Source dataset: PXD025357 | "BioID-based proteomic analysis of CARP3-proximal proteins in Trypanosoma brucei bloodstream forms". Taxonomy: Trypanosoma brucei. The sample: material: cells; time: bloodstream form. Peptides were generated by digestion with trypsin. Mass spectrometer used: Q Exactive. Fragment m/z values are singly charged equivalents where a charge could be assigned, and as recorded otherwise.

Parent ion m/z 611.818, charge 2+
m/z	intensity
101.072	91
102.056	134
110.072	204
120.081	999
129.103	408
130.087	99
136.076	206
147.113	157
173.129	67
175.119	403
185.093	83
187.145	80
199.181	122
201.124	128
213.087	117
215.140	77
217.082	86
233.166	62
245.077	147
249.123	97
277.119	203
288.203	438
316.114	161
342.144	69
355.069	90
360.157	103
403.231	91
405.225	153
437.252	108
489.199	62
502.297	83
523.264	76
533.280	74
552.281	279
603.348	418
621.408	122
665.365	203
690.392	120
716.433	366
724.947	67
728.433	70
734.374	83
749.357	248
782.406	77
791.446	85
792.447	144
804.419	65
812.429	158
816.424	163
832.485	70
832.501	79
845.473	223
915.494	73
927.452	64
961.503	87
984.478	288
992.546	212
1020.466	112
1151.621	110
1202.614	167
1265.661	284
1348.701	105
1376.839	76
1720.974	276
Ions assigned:
y1	175.119
y2	288.203
y3	403.231
y4	502.297
y5	603.348
y6	716.433
y7	845.473
y8	992.546
b2-H2O	213.087
b3-H2O	360.157
b4-H2O	489.199
a1	102.056
Imm-F	120.081
Top candidate: ETFELTVDLR (99%)
Theoretical neutral mass: 1221.6241 Da | Explained intensity: 35% | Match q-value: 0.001 | Protein: Ubiquitin carboxyl-terminal hydrolase (Tb04.30O21.180, Q583H3) | Location: 11-20 | Protein's organism: Trypanosoma brucei